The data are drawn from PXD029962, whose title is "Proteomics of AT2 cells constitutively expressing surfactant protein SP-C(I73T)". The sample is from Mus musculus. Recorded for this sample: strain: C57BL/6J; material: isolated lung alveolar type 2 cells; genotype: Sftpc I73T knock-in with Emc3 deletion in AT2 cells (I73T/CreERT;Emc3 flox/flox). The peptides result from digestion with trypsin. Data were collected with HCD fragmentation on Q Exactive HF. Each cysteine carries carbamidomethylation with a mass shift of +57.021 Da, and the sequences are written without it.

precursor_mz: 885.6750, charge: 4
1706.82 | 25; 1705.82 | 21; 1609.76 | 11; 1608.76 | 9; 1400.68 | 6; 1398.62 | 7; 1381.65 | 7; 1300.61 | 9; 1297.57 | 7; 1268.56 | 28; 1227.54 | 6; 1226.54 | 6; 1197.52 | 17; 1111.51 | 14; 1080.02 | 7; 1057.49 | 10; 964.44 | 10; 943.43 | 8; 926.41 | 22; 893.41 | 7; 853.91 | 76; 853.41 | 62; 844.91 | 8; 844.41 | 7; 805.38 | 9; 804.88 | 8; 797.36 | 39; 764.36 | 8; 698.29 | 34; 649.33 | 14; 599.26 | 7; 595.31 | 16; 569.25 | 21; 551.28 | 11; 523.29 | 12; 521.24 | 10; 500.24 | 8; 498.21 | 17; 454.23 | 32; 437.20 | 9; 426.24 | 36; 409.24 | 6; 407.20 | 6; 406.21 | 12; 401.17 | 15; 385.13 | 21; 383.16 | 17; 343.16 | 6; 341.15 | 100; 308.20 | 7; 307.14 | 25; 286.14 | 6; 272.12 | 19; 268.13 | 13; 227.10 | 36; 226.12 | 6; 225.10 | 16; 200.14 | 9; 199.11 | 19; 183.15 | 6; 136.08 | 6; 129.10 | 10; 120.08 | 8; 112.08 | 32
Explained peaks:
- 307.14: y2 +CK
- 406.21: y3 +V
- 521.24: y4 +D
- 649.33: y5 +K
- 764.36: y6 +D
- 893.41: y7 +E
- 964.44: y8 +A
- 1111.51: y9 +F
- 1226.54: y10 +D
- 1297.57: y11 +A
- 1398.62: y12 +T
- 1608.76: y14 +PL
- 804.88: y14++
- 1705.82: y15 +P
- 853.41: y15++
- 1080.02: y19++
- 225.10: b2 +SH
- 385.13: b3 +C
- 498.21: b4 +I
- 569.25: b5 +A
- 698.29: b6 +E
- 797.36: b7 +V
- 926.41: b8 +E
- 1197.52: b10 +K[Formyl]D
- 599.26: b10++
- 1268.56: b11 +A
- 1381.65: b12 +I
- 129.10: y1-H2O
- 844.41: y15-H2O++
- 199.11: internal PE-CO
- 227.10: internal PE
- 268.13: internal EK[Formyl]-H2O
- 272.12: internal K[Formyl]D
- 286.14: internal EK[Formyl]
- 308.20: internal LPP
- 341.15: internal PEN
- 343.16: internal K[Formyl]DA
- 383.16: internal EK[Formyl]D-H2O
- 401.17: internal EK[Formyl]D
- 409.24: internal PPLT
- 454.23: internal IPEN
- 500.24: internal VEK[Formyl]D
- 551.28: internal PENLP
- 595.31: internal PPLTAD
- 120.08: imm(F)
- 805.38: y14++ isotope
- 844.91: y15-H2O++ isotope
- 853.91: y15++ isotope
- 1227.54: y10 isotope
- 1609.76: y14 isotope
- 1706.82: y15 isotope
Proposed peptide: SHCIAEVEK[Formyl]DAIPENLPPLTADFAEDKDVCK, 0.90
Modified residues: formylation on K9
Molecular formula: C152H239N39O54S2
Precursor error: +3.2 ppm
Bonds covered: 23 of 30
Protein: Albumin (ALB, P02769)
Residues: 310-340
Protein's organism: Bos taurus
Neutral mass: 3538.671 Da
Stretches of unproven order: S1-H2, K9-D10, P13-L16, P18-L19, C30-K31